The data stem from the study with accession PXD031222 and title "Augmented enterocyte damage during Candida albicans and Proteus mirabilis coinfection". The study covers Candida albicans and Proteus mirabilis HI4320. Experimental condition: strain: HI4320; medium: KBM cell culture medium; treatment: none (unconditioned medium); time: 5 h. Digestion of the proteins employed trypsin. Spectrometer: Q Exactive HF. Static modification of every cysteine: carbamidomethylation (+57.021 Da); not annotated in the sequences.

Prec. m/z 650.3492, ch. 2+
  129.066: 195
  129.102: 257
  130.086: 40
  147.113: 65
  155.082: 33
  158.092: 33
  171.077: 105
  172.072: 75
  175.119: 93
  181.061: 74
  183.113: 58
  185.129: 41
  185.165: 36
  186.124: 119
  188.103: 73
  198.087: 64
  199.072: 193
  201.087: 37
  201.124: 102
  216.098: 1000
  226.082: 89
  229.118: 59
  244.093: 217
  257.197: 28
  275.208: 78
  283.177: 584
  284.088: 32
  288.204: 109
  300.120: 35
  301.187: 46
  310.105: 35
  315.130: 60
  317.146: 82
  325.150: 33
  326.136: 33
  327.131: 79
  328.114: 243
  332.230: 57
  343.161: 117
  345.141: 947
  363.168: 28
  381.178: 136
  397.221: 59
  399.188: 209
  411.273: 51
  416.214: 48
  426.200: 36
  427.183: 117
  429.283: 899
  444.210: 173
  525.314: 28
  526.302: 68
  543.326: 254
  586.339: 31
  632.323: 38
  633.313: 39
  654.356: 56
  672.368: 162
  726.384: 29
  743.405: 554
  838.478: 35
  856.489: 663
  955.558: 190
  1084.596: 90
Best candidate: TNEVIAENPGKK - confident
Chemical formula: C55H94N16O20
Calculated monoisotopic mass: 1298.6830 Da
Protein match: 6-phosphogluconate dehydrogenase, decarboxylating (gnd, B4ESZ4)
Location: 39-50
Protein's organism: Proteus mirabilis
Interpreted peaks: 216.098 b2, 345.141 b3, 429.283 y4, 856.489 y8, 283.177 int(PGK), 743.405 y7, 129.102 y1-H2O, 543.326 y5, 328.114 b3-NH3, 244.093 int(NE), 199.072 b2-NH3, 955.558 y9, 444.210 b4, 672.368 y6, 186.124 int(GK), 427.183 b4-NH3, 343.161 int(NEV), 201.124 int(EV-CO), 1084.596 y10, 226.082 int(NE-H2O), 317.146 a3, 327.131 b3-H2O, 275.208 y2, 188.103 a2, 526.302 y5-NH3, 147.113 y1, 198.087 b2-H2O, 315.130 int(AEN), 397.221 int(NPGK), 229.118 int(EV), 332.230 y3, 654.356 y6-H2O, 411.273 y4-H2O, 416.214 a4, 185.129 int(IA), 130.086 y1-NH3, 201.087 int(AE), 426.200 b4-H2O, 838.478 y8-H2O, 325.150 int(NEV-H2O), 155.082 int(PG), 726.384 y7-NH3, 257.197 y2-H2O